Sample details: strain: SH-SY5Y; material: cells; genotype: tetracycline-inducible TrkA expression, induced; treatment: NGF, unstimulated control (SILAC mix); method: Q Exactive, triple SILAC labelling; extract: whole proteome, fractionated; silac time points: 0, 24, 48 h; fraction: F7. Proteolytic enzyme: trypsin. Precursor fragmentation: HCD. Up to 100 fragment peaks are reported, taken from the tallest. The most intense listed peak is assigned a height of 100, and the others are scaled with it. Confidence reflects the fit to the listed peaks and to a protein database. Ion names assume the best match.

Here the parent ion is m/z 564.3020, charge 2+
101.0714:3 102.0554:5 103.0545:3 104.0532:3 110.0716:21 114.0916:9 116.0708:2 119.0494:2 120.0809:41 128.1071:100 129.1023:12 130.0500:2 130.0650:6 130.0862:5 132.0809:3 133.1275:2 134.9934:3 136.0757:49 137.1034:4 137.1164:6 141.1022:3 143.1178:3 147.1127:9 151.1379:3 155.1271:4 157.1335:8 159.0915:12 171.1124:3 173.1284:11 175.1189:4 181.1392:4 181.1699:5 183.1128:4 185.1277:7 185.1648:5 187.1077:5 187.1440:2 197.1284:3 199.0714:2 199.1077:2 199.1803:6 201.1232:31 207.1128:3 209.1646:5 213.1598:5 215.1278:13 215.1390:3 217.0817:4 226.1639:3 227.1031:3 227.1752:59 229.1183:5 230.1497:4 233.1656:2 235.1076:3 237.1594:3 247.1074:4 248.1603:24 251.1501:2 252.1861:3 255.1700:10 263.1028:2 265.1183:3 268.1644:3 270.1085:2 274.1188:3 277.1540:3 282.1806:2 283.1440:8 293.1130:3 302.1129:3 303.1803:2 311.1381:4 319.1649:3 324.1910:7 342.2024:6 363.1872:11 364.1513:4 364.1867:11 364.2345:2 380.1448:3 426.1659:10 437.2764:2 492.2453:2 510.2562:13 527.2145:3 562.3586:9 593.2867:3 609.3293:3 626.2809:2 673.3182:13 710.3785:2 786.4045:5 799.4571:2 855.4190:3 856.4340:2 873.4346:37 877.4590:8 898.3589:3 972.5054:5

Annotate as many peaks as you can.
147.1127 is y1 +K | 248.1603 is y2 +T | 363.1872 is y3 +D | 510.2562 is y4 +F | 673.3182 is y5 +Y | 786.4045 is y6 +L | 873.4346 is y7 +S | 972.5054 is y8 +V | 255.1700 is b2 +(ac)-LV | 342.2024 is b3 +S | 129.1023 is y1-H2O | 130.0862 is y1-NH3 | 230.1497 is y2-H2O | 492.2453 is y4-H2O | 855.4190 is y7-H2O | 237.1594 is b2-H2O | 324.1910 is b3-H2O | 437.2764 is b4-H2O | 128.1071 is a1 | 227.1752 is a2 | 173.1284 is internal SL-CO | 183.1128 is internal SL-H2O | 187.1077 is internal VS | 199.0714 is internal DT-H2O | 201.1232 is internal SL | 217.0817 is internal DT | 235.1076 is internal FD-CO | 263.1028 is internal FD | 277.1540 is internal LY | 283.1440 is internal YF-CO | 311.1381 is internal YF | 364.1513 is internal FDT | 364.1867 is internal SLY | 426.1659 is internal YFD | 527.2145 is internal YFDT | 120.0809 is immonium F | 136.0757 is immonium Y

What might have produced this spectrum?
1. (ac)-LVSLYFDTK, 0.99

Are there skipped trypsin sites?
No missed cleavages.

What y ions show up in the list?
y1, y2, y3, y4, y5, y6, y7 and y8.

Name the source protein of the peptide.
26S proteasome non-ATPase regulatory subunit 11 (PSMD11, O00231), residues 133 to 141.

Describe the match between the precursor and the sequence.
The computed m/z is 564.3028; the error is therefore -1.4 ppm.